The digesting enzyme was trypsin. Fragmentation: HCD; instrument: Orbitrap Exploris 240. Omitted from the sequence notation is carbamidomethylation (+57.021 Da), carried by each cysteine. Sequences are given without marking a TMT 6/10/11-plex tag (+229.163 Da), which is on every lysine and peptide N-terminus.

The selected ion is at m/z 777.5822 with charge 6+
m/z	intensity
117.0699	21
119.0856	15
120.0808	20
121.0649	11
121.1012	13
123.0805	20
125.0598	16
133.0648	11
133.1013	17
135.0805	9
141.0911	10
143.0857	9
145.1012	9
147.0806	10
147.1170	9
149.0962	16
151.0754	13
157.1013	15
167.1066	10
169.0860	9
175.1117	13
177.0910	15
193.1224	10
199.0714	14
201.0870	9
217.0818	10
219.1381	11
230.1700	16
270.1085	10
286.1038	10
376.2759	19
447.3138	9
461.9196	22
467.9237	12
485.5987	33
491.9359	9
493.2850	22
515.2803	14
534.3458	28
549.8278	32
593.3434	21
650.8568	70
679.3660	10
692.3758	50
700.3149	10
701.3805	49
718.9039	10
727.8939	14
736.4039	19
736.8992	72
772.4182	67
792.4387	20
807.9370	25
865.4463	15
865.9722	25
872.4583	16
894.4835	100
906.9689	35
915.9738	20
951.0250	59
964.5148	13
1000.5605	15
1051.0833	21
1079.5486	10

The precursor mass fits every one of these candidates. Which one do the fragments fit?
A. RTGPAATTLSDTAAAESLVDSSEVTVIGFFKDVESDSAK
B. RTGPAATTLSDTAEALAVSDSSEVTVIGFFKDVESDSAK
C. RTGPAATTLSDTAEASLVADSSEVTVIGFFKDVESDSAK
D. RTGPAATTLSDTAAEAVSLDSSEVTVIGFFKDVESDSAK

A

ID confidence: confident, 99%
Peak identities:
ion	m/z
y12²⁺	894.4835
b13²⁺	736.8992
b11²⁺	650.8568
b14²⁺	772.4182
y13²⁺	951.0250
b12-H2O²⁺	692.3758
b12²⁺	701.3805
b17-H2O²⁺	906.9689
b9²⁺	549.8278
y3	534.3458
y11²⁺	865.9722
b15²⁺	807.9370
b8²⁺	493.2850
y15²⁺	1051.0833
b10²⁺	593.3434
y10²⁺	792.4387
b17²⁺	915.9738
imm. F	120.0808
y1	376.2759
y5	736.4039
whole tag	230.1700
b16²⁺	872.4583
y6	865.4463
y14²⁺	1000.5605
internal DT-H2O	199.0714
b13-H2O²⁺	727.8939
y7	964.5148
y9²⁺	718.9039
internal DT	217.0818
y8	1079.5486
y2	447.3138
internal AE	201.0870